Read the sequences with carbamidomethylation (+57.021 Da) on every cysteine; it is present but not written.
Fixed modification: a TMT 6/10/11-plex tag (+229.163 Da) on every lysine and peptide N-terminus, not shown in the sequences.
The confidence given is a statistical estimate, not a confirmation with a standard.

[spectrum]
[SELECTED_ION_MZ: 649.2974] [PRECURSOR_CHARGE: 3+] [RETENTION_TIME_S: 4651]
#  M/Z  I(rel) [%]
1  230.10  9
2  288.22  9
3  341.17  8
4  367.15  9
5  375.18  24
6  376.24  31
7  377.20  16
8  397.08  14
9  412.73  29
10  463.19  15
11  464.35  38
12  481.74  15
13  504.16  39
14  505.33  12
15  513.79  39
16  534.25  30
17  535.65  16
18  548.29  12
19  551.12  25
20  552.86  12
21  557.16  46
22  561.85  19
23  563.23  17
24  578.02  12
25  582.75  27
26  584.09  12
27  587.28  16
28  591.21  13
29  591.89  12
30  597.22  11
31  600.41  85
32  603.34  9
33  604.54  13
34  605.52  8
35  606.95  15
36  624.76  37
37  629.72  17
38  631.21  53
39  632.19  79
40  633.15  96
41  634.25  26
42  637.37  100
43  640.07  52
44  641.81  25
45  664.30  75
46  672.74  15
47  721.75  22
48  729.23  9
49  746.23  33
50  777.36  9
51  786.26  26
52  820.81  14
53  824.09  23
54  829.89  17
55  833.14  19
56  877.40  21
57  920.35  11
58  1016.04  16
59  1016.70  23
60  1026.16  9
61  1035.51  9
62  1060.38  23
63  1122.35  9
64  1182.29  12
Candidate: S(+79.97)PGLCSDSSLEESLR - almost certain
Formula: C73[13C]4H130N20[15N]O33PS | Monoisotopic mass: 1944.8703 Da | Precursor mass error: +0.0 ppm | Bond coverage: 12 of 14 | Protein: Zinc finger protein 318 (Znf318, Q99PP2) | Position in protein: 167-181 | Precursor neutral mass: 1944.870 Da
Fragment ions: y2 (288.22), y3 (375.18), b1 (397.08), y4 (504.16), y4 13C (505.33), b7²⁺ (513.79), b8-H2O²⁺ (548.29), b3 (551.12), b8²⁺ (557.16), y10²⁺ (561.85), b9²⁺ (600.41), y5 (633.15), y5 13C (634.25), y11²⁺ (641.81), b4 (664.30), b11-H3PO4²⁺ (672.74), b11²⁺ (721.75), y6-NH3 (729.23), y6 (746.23), b12-H2O²⁺ (777.36), b12²⁺ (786.26), b13-H2O²⁺ (820.81), b5 (824.09), b13²⁺ (829.89), y7 (833.14), b14-H2O²⁺ (877.40), y8 (920.35), b7 (1026.16), y9 (1035.51), y10 (1122.35)

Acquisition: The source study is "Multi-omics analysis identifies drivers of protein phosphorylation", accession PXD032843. The material is from Mus musculus. Recorded for this sample: strain: Collaborative Cross strains (mixed in multiplex); material: liver; treatment: fasted 6 hours; extract: Fe-NTA phosphopeptide enrichment; multiplexed samples: male and female mice of 58 Collaborative Cross strains plus pooled reference. The digest was prepared with trypsin. How were the ions fragmented? By CID. Fragments were measured at unit resolution, so match them within 0.5 m/z.